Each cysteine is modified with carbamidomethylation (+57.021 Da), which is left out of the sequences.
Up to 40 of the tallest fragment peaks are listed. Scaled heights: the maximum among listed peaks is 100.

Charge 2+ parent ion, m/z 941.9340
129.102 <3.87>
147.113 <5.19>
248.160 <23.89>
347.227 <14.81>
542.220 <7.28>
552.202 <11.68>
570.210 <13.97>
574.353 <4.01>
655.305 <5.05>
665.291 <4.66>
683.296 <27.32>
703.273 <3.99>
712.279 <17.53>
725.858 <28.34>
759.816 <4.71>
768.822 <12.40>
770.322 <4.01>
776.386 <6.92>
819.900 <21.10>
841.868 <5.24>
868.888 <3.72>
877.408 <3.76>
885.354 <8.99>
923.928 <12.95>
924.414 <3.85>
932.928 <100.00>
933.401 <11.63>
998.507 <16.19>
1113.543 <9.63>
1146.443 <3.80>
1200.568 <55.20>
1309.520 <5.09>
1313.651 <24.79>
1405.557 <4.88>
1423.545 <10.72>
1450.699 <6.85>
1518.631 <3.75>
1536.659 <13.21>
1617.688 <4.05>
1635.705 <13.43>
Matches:
1. EDSTHLSDSSSYNIVTK, probability 0.99
Formula: C78H123N21O33
Neutral mass: 1881.853 Da
Stretches of unproven order: none
Explained peaks: 129.102: y1-H2O, 147.113: y1, 248.160: y2, 347.227: y3, 542.220: a5, 552.202: b5-H2O, 570.210: b5, 574.353: y5, 655.305: a6, 665.291: b6-H2O, 683.296: b6, 703.273: b13-H2O 2+, 712.279: b13 2+, 725.858: y13 2+, 759.816: b14-H2O 2+, 768.822: b14 2+, 770.322: b7, 776.386: y14 2+, 819.900: y15 2+, 868.888: b16 2+, 877.408: y16 2+, 885.354: b8, 932.928: precursor-H2O 2+, 933.401: precursor-NH3 2+, 998.507: y9, 1113.543: y10, 1146.443: b11, 1200.568: y11, 1309.520: b12, 1313.651: y12, 1405.557: b13-H2O, 1423.545: b13, 1450.699: y13, 1518.631: b14-H2O, 1536.659: b14, 1617.688: b15-H2O, 1635.705: b15

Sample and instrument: Experimental condition: run type: standard. The spectra were recorded with HCD fragmentation. The sample consists of synthetic peptides.